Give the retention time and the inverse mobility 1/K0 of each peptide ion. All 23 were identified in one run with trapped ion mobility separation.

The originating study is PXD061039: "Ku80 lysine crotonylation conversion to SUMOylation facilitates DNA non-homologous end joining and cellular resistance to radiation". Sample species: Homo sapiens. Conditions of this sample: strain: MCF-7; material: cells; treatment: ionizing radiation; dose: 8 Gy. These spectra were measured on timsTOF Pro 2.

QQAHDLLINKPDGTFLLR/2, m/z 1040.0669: 43.7 min, 1/K0 1.220
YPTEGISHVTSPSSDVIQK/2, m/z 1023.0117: 27.1 min, 1/K0 1.214
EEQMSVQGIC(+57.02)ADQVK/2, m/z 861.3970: 27.8 min, 1/K0 1.079
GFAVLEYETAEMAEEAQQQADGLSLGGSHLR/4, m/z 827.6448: 79.8 min, 1/K0 1.066
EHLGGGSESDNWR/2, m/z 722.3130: 7.6 min, 1/K0 0.969
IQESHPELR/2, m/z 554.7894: 6.0 min, 1/K0 0.898
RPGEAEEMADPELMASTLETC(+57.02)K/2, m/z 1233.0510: 47.7 min, 1/K0 1.268
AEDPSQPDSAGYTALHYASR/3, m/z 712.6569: 26.0 min, 1/K0 0.980
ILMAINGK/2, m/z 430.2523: 21.2 min, 1/K0 0.787
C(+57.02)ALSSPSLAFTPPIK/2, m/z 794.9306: 55.7 min, 1/K0 1.058
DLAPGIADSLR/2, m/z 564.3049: 40.1 min, 1/K0 0.921
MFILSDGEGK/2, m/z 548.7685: 33.6 min, 1/K0 0.894
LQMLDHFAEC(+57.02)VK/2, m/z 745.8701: 38.3 min, 1/K0 1.041
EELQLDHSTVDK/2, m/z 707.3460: 12.2 min, 1/K0 1.007
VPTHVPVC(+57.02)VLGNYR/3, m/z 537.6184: 33.1 min, 1/K0 0.788
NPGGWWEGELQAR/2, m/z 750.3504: 44.6 min, 1/K0 1.013
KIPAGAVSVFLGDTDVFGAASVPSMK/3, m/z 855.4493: 76.5 min, 1/K0 0.992
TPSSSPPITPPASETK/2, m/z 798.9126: 16.6 min, 1/K0 1.034
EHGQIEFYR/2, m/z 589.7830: 12.5 min, 1/K0 0.902
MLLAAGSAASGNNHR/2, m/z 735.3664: 9.2 min, 1/K0 1.078
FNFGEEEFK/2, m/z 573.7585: 37.1 min, 1/K0 0.907
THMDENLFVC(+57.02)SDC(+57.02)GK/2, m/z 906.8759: 24.8 min, 1/K0 1.094
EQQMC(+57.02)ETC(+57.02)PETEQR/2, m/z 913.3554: 7.6 min, 1/K0 1.083